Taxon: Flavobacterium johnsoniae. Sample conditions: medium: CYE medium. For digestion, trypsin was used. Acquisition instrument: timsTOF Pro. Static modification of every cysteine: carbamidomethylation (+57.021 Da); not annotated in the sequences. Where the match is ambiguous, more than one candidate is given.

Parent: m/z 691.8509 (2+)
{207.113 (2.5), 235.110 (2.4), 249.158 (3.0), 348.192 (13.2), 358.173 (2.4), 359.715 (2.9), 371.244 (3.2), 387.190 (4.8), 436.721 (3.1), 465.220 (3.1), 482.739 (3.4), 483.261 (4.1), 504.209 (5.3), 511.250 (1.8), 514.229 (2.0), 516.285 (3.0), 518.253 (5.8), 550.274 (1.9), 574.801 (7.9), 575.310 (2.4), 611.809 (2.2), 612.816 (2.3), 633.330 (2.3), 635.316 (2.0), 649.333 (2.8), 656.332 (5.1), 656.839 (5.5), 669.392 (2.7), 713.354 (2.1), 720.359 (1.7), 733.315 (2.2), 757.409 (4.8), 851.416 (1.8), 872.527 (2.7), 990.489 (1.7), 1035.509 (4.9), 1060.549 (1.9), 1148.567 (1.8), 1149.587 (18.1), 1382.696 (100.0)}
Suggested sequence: AYLYDNKKPEAA
Estimated confidence: 0.99
Modified residues: none
Elemental formula: C63H95N15O20
Mass error: -0.4 ppm
Backbone bonds with an ion: 7 of 11
From protein: Starch-binding associating with outer membrane (SAMN05444388_101373, A0A1M5GES7)
Protein positions: 226-237
Taxon: Flavobacterium johnsoniae
Precursor neutral mass: 1381.687 Da
Termini: one end was not made by the enzyme
Residues the ladder does not order: N6-K8, P9-E10
Ion assignments: 1382.696: p+ | 348.192: b3+ | 574.801: y10++ | 518.253: y9++ | 656.839: y11++ iso1 | 656.332: y11++ | 1035.509: y9+ | 387.190: y4+ | 757.409: y7+ | 483.261: a4+ | 436.721: y8++ | 207.113: a2+ | 235.110: b2+ | 358.173: int. DNK | 611.809: b10++ | 511.250: b4+